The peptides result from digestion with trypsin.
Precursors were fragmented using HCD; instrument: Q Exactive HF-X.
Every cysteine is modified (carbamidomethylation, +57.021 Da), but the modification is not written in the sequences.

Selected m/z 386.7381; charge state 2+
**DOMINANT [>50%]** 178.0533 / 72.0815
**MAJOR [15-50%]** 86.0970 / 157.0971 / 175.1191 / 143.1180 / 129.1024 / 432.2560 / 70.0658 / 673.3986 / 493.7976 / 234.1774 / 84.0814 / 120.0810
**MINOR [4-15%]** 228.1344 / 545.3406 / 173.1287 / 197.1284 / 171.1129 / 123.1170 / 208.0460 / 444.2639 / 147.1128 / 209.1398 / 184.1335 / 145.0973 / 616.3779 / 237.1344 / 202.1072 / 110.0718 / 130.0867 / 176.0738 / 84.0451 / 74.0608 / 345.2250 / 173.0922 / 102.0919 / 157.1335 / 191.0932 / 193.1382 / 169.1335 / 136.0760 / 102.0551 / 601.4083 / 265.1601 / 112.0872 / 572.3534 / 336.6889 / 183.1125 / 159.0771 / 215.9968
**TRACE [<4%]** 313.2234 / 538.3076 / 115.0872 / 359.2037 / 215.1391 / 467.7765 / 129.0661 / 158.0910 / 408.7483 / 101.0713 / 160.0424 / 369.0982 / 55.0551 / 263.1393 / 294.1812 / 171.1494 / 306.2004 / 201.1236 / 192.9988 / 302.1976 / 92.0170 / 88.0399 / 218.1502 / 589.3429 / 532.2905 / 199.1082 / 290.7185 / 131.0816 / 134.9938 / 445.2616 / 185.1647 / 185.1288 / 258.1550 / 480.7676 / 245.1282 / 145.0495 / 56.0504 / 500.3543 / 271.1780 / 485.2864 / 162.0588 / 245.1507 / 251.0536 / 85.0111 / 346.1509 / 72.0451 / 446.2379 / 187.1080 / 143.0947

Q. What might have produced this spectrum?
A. VGALSGLR [highly likely]

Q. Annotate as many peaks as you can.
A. imm(V) 72.0815; imm(L/I) 86.0970; imm(R-NH3) 112.0872; a2 129.1024; b2 157.0971; y1-NH3 158.0910; y1 175.1191; b3 228.1344; y2-NH3 271.1780; y3 345.2250; y4 432.2560; y5 545.3406; y6 616.3779; y7 673.3986

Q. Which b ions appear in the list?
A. b2 and b3.

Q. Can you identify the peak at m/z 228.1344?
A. The peak at m/z 228.1344 is the ion b3, which here means the first 3 residues (VGA), charge 1+.

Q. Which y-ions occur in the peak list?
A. y1, y3, y4, y5, y6 and y7.

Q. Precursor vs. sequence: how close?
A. That is an error of +1.8 ppm, since the calculated m/z is 386.7374.